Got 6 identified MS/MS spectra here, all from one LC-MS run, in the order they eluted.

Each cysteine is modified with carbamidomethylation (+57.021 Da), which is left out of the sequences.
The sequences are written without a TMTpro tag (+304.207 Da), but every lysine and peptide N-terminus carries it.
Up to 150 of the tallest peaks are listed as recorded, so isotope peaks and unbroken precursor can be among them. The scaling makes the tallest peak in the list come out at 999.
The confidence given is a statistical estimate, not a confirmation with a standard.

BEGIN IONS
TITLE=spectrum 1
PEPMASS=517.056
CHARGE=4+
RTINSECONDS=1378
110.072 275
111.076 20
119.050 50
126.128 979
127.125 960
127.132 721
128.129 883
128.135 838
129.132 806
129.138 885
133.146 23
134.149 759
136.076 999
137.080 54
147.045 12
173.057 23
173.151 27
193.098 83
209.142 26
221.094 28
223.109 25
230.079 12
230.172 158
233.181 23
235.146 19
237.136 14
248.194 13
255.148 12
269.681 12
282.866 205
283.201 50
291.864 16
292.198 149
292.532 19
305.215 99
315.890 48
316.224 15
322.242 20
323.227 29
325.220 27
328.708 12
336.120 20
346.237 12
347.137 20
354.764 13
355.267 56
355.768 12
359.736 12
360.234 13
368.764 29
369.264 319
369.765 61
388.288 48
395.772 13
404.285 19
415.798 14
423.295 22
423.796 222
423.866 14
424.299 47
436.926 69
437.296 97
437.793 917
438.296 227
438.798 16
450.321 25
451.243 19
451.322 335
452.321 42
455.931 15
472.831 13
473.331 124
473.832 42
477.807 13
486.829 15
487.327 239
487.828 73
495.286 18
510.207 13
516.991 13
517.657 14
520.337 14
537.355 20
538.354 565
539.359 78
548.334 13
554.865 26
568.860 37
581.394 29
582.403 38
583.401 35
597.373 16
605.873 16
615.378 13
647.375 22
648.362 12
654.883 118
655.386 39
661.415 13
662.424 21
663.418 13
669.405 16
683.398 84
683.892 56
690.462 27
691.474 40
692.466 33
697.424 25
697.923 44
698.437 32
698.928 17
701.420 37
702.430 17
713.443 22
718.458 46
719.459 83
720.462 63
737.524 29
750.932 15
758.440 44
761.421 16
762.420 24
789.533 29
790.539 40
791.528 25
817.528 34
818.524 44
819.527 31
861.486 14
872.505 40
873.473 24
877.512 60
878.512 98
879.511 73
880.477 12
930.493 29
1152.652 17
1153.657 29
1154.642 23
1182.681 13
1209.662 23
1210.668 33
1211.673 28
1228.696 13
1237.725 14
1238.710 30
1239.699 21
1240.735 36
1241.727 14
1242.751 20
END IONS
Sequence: KHVYGNGYSK, 0.99
Chemical formula: C76[13C]21H152N18[15N]6O24
Peak annotations: y1 (451.322), y2 (538.354), y2(2+) (269.681), y3 (701.420), y4 (758.440), b1 (737.524), b1(2+) (369.264), b2(2+) (437.793), b2(3+) (292.198), b3(2+) (487.327), b3(3+) (325.220), b4(2+) (568.860), b5(2+) (597.373), YG-CO internal (193.098), HV-CO internal (209.142), YG internal (221.094), HV internal (237.136), H immonium (110.072), Y immonium (136.076), tag ion (305.215), reporter (126.128), reporter (127.125), reporter (127.132), reporter (128.129), reporter (128.135), reporter (129.132), reporter (129.138), reporter (133.146), reporter (134.149), H immonium 13C (111.076), Y immonium 13C (137.080), b2(3+) 13C (292.532), b1(2+) 13C (369.765), b2(2+) 13C (438.296), b2(2+) 13C2 (438.798), y1 13C (452.321), b3(2+) 13C (487.828), y2 13C (539.359), y3 13C (702.430)

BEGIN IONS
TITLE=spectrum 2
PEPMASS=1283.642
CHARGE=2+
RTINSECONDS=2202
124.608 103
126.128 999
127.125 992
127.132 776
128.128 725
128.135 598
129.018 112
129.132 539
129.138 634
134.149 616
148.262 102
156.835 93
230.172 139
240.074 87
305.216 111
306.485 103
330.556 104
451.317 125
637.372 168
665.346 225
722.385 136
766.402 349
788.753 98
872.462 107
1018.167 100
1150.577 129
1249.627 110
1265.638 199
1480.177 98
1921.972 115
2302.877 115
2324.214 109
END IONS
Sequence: GSSETPATDVFSSTEEGEK, 0.90
Chemical formula: C96[13C]14H174N22[15N]4O43
Peak annotations: y1 (451.317), y3 (637.372), b4 (665.346), b5 (766.402), b9 (1150.577), b10 (1249.627), tag ion (305.216), reporter (126.128), reporter (127.125), reporter (127.132), reporter (128.128), reporter (128.135), reporter (129.132), reporter (129.138), reporter (134.149)

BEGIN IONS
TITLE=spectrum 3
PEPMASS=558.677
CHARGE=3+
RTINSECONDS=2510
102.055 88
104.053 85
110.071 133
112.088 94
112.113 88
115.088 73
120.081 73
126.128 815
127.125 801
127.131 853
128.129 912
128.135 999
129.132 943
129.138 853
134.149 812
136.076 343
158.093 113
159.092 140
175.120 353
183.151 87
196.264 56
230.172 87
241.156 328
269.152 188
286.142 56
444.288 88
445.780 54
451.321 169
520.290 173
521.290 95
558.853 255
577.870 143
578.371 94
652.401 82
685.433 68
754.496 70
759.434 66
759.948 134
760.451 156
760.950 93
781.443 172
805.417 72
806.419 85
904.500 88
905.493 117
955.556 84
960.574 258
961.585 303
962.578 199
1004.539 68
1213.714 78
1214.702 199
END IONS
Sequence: RPIVVVADTMLR, 0.90
Chemical formula: C68[13C]7H133N19[15N]2O19S
Peak annotations: y1 (175.120), y4 (520.290), y7 (805.417), y8 (904.500), y11 (1213.714), b8(2+) (577.870), y1-NH3 (158.093), VAD internal (286.142), M immonium (104.053), R-NH3 immonium (112.088), reporter (126.128), reporter (127.125), reporter (127.131), reporter (128.129), reporter (128.135), reporter (129.132), reporter (129.138), reporter (134.149), y4 13C (521.290), b8(2+) 13C (578.371)

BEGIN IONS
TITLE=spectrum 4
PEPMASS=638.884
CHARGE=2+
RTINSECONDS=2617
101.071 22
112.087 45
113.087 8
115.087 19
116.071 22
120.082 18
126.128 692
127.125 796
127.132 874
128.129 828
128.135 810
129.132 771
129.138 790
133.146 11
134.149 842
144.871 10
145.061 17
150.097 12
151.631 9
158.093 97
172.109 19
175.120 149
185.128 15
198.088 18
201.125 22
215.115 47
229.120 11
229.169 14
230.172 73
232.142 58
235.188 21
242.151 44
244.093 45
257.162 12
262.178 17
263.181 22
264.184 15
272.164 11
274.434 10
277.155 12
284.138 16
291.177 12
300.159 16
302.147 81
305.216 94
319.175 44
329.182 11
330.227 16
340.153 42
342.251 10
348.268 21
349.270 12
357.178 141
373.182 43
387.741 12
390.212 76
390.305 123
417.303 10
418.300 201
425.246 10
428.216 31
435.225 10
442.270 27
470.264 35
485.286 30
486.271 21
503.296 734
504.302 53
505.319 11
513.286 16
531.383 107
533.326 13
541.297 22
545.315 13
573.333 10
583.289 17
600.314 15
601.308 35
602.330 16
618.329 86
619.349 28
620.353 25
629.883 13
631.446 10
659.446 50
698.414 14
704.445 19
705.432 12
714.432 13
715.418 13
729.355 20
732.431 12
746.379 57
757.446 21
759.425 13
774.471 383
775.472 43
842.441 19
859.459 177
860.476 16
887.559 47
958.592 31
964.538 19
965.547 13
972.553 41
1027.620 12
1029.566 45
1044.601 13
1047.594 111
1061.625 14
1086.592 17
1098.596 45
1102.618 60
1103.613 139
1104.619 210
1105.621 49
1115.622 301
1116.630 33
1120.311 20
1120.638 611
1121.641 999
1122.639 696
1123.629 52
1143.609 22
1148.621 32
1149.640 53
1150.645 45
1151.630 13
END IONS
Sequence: ILQDIASGR, 0.99
Chemical formula: C49[13C]7H98N14[15N]2O17
Peak annotations: y1 (175.120), y2 (232.142), y3 (319.175), y4 (390.212), y5 (503.296), y6 (618.329), y7 (746.379), y8 (859.459), b1 (418.300), b2 (531.383), b3 (659.446), b4 (774.471), b5 (887.559), b6 (958.592), y1-NH3 (158.093), y2-NH3 (215.115), y3-NH3 (302.147), y4-NH3 (373.182), y5-H2O (485.286), y5-NH3 (486.271), y6-H2O (600.314), y7-NH3 (729.355), y8-NH3 (842.441), b4-NH3 (757.446), b7-H2O (1027.620), a1 (390.305), a3 (631.446), prec-H2O(2+) (629.883), SG internal (145.061), IA internal (185.128), DI-CO internal (201.125), DI internal (229.120), LQ internal (242.151), QD internal (244.093), IAS internal (272.164), DIA internal (300.159), IASG internal (329.182), LQD internal (357.178), QDIA internal (428.216), LQDI internal (470.264), Q immonium (101.071), R-NH3 immonium (112.087), tag ion (305.216), reporter (126.128), reporter (127.125), reporter (127.132), reporter (128.129), reporter (128.135), reporter (129.132), reporter (129.138), reporter (133.146), reporter (134.149), y5 13C (504.302), b4 13C (775.472)

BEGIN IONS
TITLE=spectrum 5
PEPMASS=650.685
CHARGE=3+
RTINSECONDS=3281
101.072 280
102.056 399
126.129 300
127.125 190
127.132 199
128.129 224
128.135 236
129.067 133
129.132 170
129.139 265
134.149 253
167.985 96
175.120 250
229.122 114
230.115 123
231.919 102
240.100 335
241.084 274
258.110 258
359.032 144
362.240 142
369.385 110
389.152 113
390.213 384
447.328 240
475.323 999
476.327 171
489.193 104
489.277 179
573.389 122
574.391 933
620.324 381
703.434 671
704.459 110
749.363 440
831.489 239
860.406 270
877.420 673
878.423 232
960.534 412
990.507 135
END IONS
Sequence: GIVEQEIQEMVSQR, 0.99
Chemical formula: C76[13C]7H141N21[15N]2O28S
Peak annotations: y1 (175.120), y3 (390.213), y4 (489.277), y5 (620.324), y6 (749.363), y7 (877.420), y8 (990.507), b1 (362.240), b2 (475.323), b3 (574.391), b4 (703.434), b5 (831.489), b6 (960.534), y7-NH3 (860.406), a2 (447.328), EQ-CO internal (230.115), EQ-H2O internal (240.100), EQ internal (258.110), QEM internal (389.152), Q immonium (101.072), E immonium (102.056), reporter (126.129), reporter (127.125), reporter (127.132), reporter (128.129), reporter (128.135), reporter (129.132), reporter (129.139), reporter (134.149), b2 13C (476.327), y7 13C (878.423)

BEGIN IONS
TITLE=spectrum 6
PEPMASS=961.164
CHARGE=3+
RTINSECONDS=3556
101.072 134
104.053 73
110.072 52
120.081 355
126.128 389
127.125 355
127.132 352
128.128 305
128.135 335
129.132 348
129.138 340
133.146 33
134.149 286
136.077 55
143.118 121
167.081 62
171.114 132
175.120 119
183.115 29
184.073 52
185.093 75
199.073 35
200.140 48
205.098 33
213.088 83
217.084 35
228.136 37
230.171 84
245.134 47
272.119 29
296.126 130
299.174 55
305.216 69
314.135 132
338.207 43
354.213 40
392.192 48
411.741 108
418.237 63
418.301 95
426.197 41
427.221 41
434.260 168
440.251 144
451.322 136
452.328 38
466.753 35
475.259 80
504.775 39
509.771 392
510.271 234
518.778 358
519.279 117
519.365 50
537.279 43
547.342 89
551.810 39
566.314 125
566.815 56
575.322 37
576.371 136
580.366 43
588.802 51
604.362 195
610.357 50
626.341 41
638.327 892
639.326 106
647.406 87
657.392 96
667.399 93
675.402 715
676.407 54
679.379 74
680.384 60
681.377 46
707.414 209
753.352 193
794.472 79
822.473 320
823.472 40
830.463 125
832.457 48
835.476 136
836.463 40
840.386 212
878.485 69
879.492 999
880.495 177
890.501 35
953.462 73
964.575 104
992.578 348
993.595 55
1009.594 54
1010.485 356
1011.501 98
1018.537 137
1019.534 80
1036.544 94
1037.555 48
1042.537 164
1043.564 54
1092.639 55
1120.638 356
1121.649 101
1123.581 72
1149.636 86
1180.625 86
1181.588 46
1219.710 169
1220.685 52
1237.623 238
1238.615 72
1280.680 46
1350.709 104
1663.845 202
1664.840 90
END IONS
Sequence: LTGMQNSLMMLVDTPDYSEK, 0.90
Chemical formula: C112[13C]14H207N25[15N]4O40S3
Peak annotations: y1 (451.322), y2 (580.366), y3 (667.399), y4 (830.463), y6 (1042.537), b1 (418.301), b3 (576.371), b4 (707.414), b5 (835.476), b7 (1036.544), b8 (1149.636), b9 (1280.680), b7-H2O (1018.537), Q immonium (101.072), M immonium (104.053), Y immonium (136.077), tag ion (305.216), reporter (126.128), reporter (127.125), reporter (127.132), reporter (128.128), reporter (128.135), reporter (129.132), reporter (129.138), reporter (133.146), reporter (134.149), y1 13C (452.328), b7-H2O 13C (1019.534), b7 13C (1037.555)

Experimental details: Sample source (organism): Mus musculus. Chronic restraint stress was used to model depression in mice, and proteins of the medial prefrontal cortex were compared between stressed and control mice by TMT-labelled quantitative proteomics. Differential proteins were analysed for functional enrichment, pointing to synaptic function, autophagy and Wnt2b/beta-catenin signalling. Sample conditions: material: medial prefrontal cortex. Proteins were cut into peptides with trypsin. For these measurements the instrument was Orbitrap Fusion Lumos.